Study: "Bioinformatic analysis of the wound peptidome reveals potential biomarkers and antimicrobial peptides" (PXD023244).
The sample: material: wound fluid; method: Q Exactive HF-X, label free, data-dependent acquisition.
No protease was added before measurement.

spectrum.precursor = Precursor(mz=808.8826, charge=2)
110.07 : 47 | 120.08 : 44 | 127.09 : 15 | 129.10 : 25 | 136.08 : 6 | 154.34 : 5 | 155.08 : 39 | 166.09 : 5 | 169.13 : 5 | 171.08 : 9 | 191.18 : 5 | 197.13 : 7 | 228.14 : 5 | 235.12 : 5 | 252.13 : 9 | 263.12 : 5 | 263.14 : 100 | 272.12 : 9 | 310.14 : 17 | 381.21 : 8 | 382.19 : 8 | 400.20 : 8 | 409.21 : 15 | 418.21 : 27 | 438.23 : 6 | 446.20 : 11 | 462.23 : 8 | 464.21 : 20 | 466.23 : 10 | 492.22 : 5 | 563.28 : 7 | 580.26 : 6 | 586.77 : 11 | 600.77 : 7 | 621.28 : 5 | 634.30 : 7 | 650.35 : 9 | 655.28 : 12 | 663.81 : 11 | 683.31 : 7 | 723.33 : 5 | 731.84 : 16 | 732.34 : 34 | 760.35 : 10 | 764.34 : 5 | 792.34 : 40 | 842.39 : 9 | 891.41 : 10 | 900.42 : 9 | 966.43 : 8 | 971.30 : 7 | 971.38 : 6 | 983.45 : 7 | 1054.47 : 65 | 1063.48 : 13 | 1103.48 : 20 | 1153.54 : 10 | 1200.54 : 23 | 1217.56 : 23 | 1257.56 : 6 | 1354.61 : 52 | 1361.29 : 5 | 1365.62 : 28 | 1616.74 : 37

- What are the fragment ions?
  imm(H) (110.07), imm(F) (120.08), a2 (127.09), imm(Y) (136.08), b2 (155.08), y1 (166.09), internal-VP-CO (169.13), internal-VP (197.13), internal-HP (235.12), b3 (252.13), y2 (263.14), internal-PPD (310.14), y3-H2O (382.19), y3 (400.20), internal-PPDV (409.21), b5-H2O (446.20), b5 (464.21), internal-PDHAA (492.22), b6 (563.28), internal-PPDVPD (621.28), y5 (634.30), internal-PDHAAY (655.28), y12++ (683.31), y13++ (731.84), y14++ (760.35), y7 (842.39), b10 (983.45), y10 (1153.54), b12 (1217.56), b13 (1354.61), y12 (1365.62), p (1616.74)

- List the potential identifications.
  PGPPDVPDHAAYHPF, very high

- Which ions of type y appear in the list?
  y1, y2, y3, y5, y7, y10, y12, y13 and y14.